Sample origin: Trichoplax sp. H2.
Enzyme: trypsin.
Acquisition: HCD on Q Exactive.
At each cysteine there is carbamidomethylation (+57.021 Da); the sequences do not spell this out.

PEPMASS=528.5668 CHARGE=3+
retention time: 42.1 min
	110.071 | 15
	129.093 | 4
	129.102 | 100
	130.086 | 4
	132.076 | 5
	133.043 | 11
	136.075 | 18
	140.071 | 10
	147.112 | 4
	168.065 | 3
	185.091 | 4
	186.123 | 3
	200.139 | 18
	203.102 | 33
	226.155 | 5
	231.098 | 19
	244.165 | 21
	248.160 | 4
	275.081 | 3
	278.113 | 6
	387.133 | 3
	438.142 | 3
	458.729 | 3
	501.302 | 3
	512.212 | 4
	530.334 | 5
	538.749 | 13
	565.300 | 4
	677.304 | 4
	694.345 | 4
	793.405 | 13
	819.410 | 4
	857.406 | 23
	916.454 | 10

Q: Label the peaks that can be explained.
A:
y1 +K	147.112
y2 +P	244.165
y5 +TGK	530.334
y7 +CE	819.410
y8 +P	916.454
y8 2+	458.729
y9 2+ +C	538.749
y11 2+ +YN	677.304
b2 +TE	231.098
y1-H2O	129.102
y1-NH3	130.086
y2-H2O	226.155
a2	203.102
PCE internal	387.133
YNC internal	438.142
imm(C(cam))	133.043
imm(Y)	136.075

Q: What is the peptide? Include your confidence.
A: TEYNCPCETGKPK 99%

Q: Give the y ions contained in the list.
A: y1, y2, y5, y7, y8, y9 and y11.